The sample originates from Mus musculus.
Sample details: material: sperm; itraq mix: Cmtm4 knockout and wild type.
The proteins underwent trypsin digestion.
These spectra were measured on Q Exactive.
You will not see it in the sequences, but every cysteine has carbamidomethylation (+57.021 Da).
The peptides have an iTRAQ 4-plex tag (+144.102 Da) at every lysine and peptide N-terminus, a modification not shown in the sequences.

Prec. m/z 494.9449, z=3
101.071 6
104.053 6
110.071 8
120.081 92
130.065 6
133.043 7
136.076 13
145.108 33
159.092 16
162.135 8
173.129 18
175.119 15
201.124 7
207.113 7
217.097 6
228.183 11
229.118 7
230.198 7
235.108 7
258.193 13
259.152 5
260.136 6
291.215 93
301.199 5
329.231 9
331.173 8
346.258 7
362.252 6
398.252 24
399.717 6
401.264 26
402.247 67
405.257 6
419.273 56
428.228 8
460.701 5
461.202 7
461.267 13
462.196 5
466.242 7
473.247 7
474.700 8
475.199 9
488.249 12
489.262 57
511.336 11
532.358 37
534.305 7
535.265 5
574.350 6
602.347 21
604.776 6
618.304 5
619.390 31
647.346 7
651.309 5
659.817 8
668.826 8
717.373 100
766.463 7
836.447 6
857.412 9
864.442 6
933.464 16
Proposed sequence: IACLDFSLQK (secure, 99%)
Mods: only the fixed ones | Formula: C61[13C]6H111N15[15N]2O18S | Calculated mass: 1481.8156 Da | Error: -1.8 ppm | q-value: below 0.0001 | Protein match: T-complex protein 1 subunit alpha (Tcp1, P11983) | Organism: Mus musculus | Precursor neutral mass: 1481.813 Da | Stretches of unproven order: none
Marked peaks:
m/z 717.373: b5
m/z 291.215: y1
m/z 120.081: Imm-F
m/z 402.247: y2-NH3
m/z 489.262: b3
m/z 419.273: y2
m/z 532.358: y3
m/z 145.108: tag ion
m/z 619.390: y4
m/z 401.264: y2-H2O
m/z 602.347: b4
m/z 173.129: internal-SL-CO
m/z 933.464: b7-H2O
m/z 258.193: b1
m/z 461.267: a3
m/z 329.231: b2
m/z 235.108: internal-FS
m/z 229.118: internal-LD
m/z 766.463: y5
m/z 201.124: internal-SL
m/z 230.198: a1
m/z 207.113: internal-FS-CO
m/z 133.043: Imm-C(cam)
m/z 574.350: a4
m/z 836.447: a6
m/z 864.442: b6
m/z 217.097: internal-FS-H2O
m/z 101.071: Imm-Q